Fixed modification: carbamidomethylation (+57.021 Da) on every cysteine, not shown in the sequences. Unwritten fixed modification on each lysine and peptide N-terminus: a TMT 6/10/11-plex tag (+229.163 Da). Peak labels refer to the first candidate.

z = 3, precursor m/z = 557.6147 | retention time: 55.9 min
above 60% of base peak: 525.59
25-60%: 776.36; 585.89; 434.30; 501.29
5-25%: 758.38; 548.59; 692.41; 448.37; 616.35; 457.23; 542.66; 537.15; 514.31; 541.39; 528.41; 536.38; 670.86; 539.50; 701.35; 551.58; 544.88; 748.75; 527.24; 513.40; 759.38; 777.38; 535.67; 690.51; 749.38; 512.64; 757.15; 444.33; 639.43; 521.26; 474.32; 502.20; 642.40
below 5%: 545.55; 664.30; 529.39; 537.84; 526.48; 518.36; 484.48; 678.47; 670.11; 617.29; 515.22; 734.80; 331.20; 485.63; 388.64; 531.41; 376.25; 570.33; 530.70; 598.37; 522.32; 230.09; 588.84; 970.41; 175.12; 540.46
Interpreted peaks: 175.12 [y(1) +R], 501.29 [y(4) +NVI], 616.35 [y(5) +N[+0.9840]], 776.36 [y(6) +C], 388.64 [y(6)^2+], 457.23 [y(7)^2+ +H], 970.41 [y(8) +G], 670.86 [y(11)^2+ +PLC], 331.20 [b(1) +T], 541.39 [b(3) +PL], 701.35 [b(4) +C], 758.38 [b(5) +G], 448.37 [b(6)^2+ +H], 528.41 [b(7)^2+ +C], 585.89 [b(8)^2+ +N[+0.9840]], 692.41 [b(10)^2+ +NV], 513.40 [a(3)], 551.58 [prec-H2O^3+], 502.20 [y(4) 13C], 617.29 [y(5) 13C], 759.38 [b(5) 13C], 777.38 [y(6) 13C]
ID: TPLCGHCN[+0.9840]NVIR, confident, 98%
Modifications: deamidation on N8
Theoretical neutral mass: 1669.8231 Da
Matched intensity: 43%
Cleavages seen: 9 of 11
Protein: LIM domain-binding protein 3 (Ldb3, Q9JKS4)
Protein positions: 544-555
Taxon: Mus musculus
Observed mass: 1669.822 Da
Order not fixed by the main ion series: P2-L3, N9-V10

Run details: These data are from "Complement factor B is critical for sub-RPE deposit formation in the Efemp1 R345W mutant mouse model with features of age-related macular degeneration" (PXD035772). Organism: Mus musculus. Digestion: trypsin. How were the spectra acquired? On Orbitrap Fusion Lumos, using CID. Fragment tolerance: 0.5 m/z.